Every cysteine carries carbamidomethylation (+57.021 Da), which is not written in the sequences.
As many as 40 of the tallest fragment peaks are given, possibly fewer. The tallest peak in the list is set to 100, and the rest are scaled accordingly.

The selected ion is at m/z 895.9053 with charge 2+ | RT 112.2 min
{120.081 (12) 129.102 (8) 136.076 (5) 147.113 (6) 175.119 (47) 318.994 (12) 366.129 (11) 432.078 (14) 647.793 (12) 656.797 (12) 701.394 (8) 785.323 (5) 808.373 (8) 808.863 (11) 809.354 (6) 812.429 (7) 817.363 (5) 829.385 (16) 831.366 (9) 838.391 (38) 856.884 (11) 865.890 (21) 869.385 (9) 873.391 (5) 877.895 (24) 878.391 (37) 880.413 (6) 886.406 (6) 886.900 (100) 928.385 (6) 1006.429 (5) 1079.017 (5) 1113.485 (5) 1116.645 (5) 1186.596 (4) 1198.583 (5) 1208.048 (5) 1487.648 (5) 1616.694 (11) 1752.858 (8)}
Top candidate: unassigned

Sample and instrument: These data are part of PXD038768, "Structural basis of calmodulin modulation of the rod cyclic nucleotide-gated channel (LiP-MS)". Source species: Bos taurus. Recorded for this sample: material: rod outer segment membranes. Digested with trypsin. Instrument: Orbitrap Exploris 480, HCD.